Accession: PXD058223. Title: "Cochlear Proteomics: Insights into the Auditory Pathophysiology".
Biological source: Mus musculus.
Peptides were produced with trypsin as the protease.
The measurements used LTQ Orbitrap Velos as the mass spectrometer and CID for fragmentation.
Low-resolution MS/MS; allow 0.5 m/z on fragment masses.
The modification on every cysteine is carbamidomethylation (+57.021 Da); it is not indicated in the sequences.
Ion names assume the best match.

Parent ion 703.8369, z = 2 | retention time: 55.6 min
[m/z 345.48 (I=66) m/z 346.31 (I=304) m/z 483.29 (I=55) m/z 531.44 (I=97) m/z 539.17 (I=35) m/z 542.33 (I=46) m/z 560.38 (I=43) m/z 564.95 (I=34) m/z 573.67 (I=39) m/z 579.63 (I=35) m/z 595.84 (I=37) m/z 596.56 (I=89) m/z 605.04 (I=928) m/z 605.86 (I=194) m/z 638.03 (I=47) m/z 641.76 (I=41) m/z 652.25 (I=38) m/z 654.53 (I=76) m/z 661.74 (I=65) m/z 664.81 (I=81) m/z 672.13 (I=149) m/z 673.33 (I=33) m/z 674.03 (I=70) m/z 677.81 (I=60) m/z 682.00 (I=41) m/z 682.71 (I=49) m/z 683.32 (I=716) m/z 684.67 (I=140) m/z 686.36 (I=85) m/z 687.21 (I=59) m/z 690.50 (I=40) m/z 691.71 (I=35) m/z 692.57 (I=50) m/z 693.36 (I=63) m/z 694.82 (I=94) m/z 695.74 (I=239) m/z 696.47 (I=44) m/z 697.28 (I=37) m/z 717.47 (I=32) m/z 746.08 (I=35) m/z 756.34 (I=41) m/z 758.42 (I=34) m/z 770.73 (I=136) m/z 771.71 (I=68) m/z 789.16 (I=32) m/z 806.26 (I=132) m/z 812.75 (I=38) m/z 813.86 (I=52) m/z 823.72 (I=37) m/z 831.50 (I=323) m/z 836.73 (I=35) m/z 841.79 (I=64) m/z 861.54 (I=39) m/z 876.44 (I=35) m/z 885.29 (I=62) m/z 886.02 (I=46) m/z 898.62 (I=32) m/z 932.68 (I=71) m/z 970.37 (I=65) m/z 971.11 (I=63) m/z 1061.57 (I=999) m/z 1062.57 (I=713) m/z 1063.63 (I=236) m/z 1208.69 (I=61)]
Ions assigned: b3 = 346.31 | y4 = 531.44 | y9²⁺ = 605.04 | b6 = 690.50 | p-H2O²⁺ = 694.82 | y5 = 717.47 | b7 = 876.44 | y8 = 1061.57 | y9 = 1208.69
Putative peptide: VVM(ox)PCSWWVAR
Certainty: fairly confident, 95%
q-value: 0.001
Protein match: Leukocyte cell-derived chemotaxin 1 (Cnmd, Q9Z1F6)
Location: 319-329
Protein's organism: Mus musculus
Observed mass: 1405.659 Da
Order taken from the database: P4-S6, W8-R11